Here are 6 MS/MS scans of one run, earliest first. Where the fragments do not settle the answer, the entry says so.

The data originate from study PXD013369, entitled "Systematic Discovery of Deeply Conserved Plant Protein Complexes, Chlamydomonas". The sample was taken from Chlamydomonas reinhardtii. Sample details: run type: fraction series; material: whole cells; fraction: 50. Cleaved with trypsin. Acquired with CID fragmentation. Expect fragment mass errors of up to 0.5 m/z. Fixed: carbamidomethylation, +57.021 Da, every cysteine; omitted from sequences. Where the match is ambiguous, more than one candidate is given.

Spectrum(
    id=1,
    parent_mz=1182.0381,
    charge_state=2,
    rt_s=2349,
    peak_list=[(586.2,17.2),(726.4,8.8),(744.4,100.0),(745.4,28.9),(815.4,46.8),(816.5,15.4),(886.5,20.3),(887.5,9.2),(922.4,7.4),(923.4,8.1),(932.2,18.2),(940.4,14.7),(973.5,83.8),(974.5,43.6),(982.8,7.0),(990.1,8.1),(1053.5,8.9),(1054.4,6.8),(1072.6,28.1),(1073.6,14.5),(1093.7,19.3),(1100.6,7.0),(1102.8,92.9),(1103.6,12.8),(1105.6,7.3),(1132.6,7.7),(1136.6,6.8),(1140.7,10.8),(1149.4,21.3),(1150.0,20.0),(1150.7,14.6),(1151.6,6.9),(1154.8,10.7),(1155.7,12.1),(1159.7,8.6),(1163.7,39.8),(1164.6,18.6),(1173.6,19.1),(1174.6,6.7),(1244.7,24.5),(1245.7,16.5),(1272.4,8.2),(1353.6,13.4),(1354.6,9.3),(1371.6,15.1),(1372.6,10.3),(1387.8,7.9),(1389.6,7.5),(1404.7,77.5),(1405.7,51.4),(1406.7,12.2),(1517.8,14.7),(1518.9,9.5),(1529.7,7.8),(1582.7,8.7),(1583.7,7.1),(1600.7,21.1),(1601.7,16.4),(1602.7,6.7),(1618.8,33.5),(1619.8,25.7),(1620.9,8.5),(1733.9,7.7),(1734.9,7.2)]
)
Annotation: 726.4: y6-H2O or b7-H2O, 744.4: y6, 745.4: y6 iso1, 815.4: y7, 816.5: y7 iso1, 886.5: y8, 887.5: y8 iso1, 932.2: y17²⁺, 940.4: b9-H2O, 973.5: y9, 974.5: y9 iso1, 1072.6: y10, 1073.6: y10 iso1, 1100.6: b10-H2O, 1102.8: y20²⁺, 1155.7: y11-H2O, 1173.6: y11, 1174.6: y11 iso1, 1244.7: y12, 1245.7: y12 iso1, 1272.4: b12-H2O, 1371.6: b13-H2O, 1372.6: b13-H2O iso1, 1387.8: y13-NH3, 1389.6: b13, 1404.7: y13, 1405.7: y13 iso1, 1517.8: y14, 1518.9: y14 iso1, 1529.7: b15-H2O, 1600.7: b16-H2O, 1601.7: b16-H2O iso1, 1618.8: y15, 1619.8: y15 iso1, 1733.9: y16, 1734.9: y16 iso1
Interpretation: GTPEDEDTICATVSAAPYHTAR picked at isotope +1
Estimated confidence: near certain
Theoretical neutral mass: 2361.0543 Da; Explained intensity: 74%; Bond coverage: 13 of 21; Protein match: EGF-like domain-containing protein (CHLRE_12g489300v5, A0A2K3D287); Observed mass: 2362.062 Da (M+1 peak)

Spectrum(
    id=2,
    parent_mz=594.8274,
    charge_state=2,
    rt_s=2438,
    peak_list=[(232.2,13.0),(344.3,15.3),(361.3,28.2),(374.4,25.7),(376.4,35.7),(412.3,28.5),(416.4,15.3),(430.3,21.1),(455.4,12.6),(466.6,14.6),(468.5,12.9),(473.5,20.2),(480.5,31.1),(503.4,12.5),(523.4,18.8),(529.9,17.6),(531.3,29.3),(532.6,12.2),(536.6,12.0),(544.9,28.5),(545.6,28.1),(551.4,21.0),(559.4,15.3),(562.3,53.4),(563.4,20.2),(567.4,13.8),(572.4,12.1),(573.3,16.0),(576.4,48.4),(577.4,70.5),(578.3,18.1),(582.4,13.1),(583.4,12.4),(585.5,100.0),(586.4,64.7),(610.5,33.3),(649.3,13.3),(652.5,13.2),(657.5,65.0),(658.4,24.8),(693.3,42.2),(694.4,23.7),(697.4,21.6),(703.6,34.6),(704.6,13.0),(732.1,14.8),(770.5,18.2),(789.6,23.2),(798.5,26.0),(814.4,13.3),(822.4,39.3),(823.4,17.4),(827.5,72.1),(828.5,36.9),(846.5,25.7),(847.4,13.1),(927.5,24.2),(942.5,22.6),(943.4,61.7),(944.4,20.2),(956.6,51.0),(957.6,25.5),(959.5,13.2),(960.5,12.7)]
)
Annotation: 232.2: b2, 361.3: b3, 473.5: y5, 531.3: b5, 585.5: prec-H2O²⁺, 586.4: y6, 657.5: y7, 658.4: y7 iso1, 697.4: b7-H2O, 770.5: y8, 814.4: b8, 827.5: y9, 828.5: y9 iso1, 956.6: y10, 957.6: y10 iso1
Interpretation: CAEGLALVGVAK picked at isotope +1
Estimated confidence: near certain
Theoretical neutral mass: 1186.6380 Da; Explained intensity: 34%; Bond coverage: 7 of 11; Observed mass: 1187.640 Da (M+1 peak)

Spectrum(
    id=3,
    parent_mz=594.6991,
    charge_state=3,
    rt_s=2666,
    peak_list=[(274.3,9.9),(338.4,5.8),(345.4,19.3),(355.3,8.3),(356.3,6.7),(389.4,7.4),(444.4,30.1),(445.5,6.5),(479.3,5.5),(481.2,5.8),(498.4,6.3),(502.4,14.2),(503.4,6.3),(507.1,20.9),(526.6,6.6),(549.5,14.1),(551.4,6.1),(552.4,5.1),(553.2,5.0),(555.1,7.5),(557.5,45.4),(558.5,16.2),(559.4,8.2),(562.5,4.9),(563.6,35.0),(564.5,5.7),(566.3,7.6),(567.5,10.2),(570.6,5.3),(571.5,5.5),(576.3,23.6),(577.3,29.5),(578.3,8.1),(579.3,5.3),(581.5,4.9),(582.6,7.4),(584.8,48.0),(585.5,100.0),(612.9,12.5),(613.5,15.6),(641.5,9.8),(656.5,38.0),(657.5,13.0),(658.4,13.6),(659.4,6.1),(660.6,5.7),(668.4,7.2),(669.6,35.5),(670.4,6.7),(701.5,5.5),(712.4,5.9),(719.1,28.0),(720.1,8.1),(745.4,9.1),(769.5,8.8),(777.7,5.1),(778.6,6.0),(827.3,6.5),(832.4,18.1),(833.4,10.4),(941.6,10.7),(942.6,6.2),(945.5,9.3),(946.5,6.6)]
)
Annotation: 345.4: y3, 444.4: y4, 445.5: y4 iso1, 507.1: b9²⁺, 557.5: y5, 558.5: y5 iso1, 563.6: b10²⁺, 612.9: b11²⁺, 641.5: b5, 656.5: y6, 657.5: y6 iso1, 669.6: b12²⁺, 712.4: b6, 719.1: b13²⁺, 769.5: y7, 941.6: y9, 942.6: y9 iso1
Interpretation: KKVWVAQGDIVLVGLR picked at isotope +1
Estimated confidence: near certain
Theoretical neutral mass: 1780.0723 Da; Explained intensity: 39%; Bond coverage: 8 of 15; Protein match: Uncharacterized protein (CHLRE_02g103550v5, A8I4H4); Observed mass: 1781.075 Da (M+1 peak)

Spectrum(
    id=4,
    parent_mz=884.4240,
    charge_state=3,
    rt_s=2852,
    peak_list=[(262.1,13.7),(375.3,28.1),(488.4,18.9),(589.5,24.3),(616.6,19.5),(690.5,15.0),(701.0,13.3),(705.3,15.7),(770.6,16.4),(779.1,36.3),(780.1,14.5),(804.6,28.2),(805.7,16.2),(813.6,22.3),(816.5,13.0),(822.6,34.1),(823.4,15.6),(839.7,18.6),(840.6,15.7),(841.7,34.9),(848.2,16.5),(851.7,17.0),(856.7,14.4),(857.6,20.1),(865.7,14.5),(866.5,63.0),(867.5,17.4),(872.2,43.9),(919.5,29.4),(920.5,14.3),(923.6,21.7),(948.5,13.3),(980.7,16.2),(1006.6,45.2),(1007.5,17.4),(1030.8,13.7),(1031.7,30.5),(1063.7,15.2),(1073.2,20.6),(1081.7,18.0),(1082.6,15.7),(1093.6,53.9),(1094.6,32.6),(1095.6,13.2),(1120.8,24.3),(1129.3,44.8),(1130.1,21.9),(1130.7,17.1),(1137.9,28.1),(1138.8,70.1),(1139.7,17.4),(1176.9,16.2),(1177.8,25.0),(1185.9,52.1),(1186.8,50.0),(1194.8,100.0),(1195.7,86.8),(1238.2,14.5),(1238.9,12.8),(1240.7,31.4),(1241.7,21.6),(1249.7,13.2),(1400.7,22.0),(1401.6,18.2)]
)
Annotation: 262.1: y2, 375.3: y3, 488.4: y4, 589.5: y5, 616.6: b12-H2O²⁺, 690.5: y6, 701.0: y12²⁺, 705.3: b13²⁺, 779.1: b14²⁺, 804.6: y7, 805.7: y7 iso1, 813.6: b15-H2O²⁺, 822.6: b15²⁺, 851.7: y15²⁺, 919.5: y8, 923.6: b17²⁺, 948.5: b9, 980.7: b18²⁺, 1006.6: y9, 1007.5: y9 iso1, 1081.7: b20²⁺, 1093.6: y10, 1094.6: y10 iso1, 1137.9: b21²⁺, 1194.8: b22²⁺, 1238.2: b23²⁺, 1240.7: y11, 1241.7: y11 iso1, 1249.7: b12, 1400.7: y12, 1401.6: y12 iso1
Interpretation: NAHQPGTEITSLCFSSDNTTLISR picked at isotope +2
Estimated confidence: near certain
Theoretical neutral mass: 2648.2500 Da; Explained intensity: 48%; Bond coverage: 13 of 23; Protein match: Uncharacterized protein (CHLRE_04g217750v5, A0A2K3DTD7); Observed mass: 2650.250 Da (M+2 peak)

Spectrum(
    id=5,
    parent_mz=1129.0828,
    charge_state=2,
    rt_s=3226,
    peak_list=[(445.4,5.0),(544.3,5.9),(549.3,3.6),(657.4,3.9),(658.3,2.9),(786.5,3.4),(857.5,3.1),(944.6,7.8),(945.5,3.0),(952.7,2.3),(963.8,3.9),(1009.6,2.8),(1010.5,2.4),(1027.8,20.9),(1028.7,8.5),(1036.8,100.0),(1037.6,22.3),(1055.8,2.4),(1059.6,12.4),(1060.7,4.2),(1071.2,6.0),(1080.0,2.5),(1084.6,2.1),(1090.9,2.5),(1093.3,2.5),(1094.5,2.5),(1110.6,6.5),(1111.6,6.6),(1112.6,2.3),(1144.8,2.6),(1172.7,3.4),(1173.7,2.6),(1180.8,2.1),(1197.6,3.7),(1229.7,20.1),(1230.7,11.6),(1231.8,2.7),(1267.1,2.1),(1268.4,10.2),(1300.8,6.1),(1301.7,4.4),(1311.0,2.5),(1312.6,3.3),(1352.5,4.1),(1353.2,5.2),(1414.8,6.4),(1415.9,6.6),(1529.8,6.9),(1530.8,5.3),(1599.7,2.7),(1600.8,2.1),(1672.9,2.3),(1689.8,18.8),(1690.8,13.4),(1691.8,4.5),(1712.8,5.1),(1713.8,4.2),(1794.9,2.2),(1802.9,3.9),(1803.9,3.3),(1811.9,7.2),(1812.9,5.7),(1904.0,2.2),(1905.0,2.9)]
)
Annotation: 445.4: y4, 544.3: y5, 549.3: b6-H2O, 657.4: y6, 786.5: y7, 857.5: y8, 944.6: y9, 945.5: y9 iso1, 952.7: y18²⁺, 1009.6: b10-H2O, 1027.8: y20-H2O²⁺, 1036.8: y20²⁺, 1059.6: y10, 1060.7: y10 iso1, 1084.6: b11, 1093.3: y21²⁺, 1172.7: y11, 1173.7: y11 iso1, 1197.6: b12, 1229.7: y12, 1230.7: y12 iso1, 1300.8: y13, 1301.7: y13 iso1, 1312.6: b13, 1414.8: y14, 1415.9: y14 iso1, 1529.8: y15, 1530.8: y15 iso1, 1599.7: b16, 1600.8: b16 iso1, 1672.9: y16-NH3, 1689.8: y16, 1690.8: y16 iso1, 1712.8: b17, 1713.8: b17 iso1, 1794.9: b18-NH3, 1802.9: y17, 1803.9: y17 iso1, 1811.9: b18, 1812.9: b18 iso1, 1904.0: y18, 1905.0: y18 iso1
Interpretation: ALPATICDNAGLDSAEIVANLK picked at isotope +1
Estimated confidence: near certain
Theoretical neutral mass: 2255.1467 Da; Explained intensity: 76%; Bond coverage: 17 of 21; Protein match: CCT-beta (CHLRE_09g416750v5, A0A2K3DG23); Observed mass: 2256.151 Da (M+1 peak)

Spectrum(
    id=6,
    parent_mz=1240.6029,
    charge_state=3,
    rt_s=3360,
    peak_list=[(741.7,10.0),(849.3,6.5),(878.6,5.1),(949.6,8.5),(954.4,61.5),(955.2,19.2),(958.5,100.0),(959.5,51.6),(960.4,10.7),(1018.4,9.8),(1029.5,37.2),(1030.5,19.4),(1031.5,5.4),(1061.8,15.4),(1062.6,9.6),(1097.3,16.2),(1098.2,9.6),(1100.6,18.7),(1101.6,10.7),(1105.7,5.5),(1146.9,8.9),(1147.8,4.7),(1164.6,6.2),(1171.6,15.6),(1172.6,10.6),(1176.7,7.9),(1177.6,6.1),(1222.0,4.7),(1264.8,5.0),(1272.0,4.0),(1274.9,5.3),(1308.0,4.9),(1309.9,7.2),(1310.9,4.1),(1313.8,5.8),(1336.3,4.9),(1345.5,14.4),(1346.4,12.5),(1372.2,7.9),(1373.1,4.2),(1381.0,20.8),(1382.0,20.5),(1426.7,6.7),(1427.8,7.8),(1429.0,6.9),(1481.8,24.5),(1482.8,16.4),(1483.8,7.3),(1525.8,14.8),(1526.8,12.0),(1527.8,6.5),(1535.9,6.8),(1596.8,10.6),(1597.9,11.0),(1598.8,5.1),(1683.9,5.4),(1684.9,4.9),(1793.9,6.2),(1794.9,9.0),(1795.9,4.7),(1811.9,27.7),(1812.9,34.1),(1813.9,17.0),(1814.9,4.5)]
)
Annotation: 741.7: y17²⁺, 954.4: y21²⁺, 958.5: y10, 959.5: y10 iso1, 1018.4: y22²⁺, 1029.5: y11, 1030.5: y11 iso1, 1100.6: y12, 1101.6: y12 iso1, 1105.7: b10, 1171.6: y13, 1172.6: y13 iso1, 1176.7: b11, 1177.6: b11 iso1, 1274.9: b25²⁺, 1308.0: y28²⁺, 1313.8: y15, 1381.0: b28²⁺, 1426.7: b13, 1481.8: y17, 1482.8: y17 iso1, 1525.8: b14, 1526.8: b14 iso1, 1535.9: y33²⁺, 1596.8: b15, 1597.9: b15 iso1, 1683.9: b16, 1684.9: b16 iso1, 1811.9: b17, 1812.9: b17 iso1
Interpretation: LWDYASGAQLASYVASQPISQ[+0.9840]PAAAAAAPGGAEGAEDR picked at isotope +1
Estimated confidence: toss-up
Alternatives: LWDYASGAQLASYVASQPISQPAAAAAAPGGAEGAEDR picked at isotope +2 - long shot; LWDYASGAQLASYVASQ[+0.9840]PISQPAAAAAAPGGAEGAEDR picked at isotope +1 - long shot
A deamidated peptide is hard to tell from a heavier isotope of the unmodified one.
Protein match: tRNA (guanine-N(7)-)-methyltransferase non-catalytic subunit (CHLRE_08g374800v5, A0A2K3DHL4); Observed mass: 3718.787 Da (M+1 peak)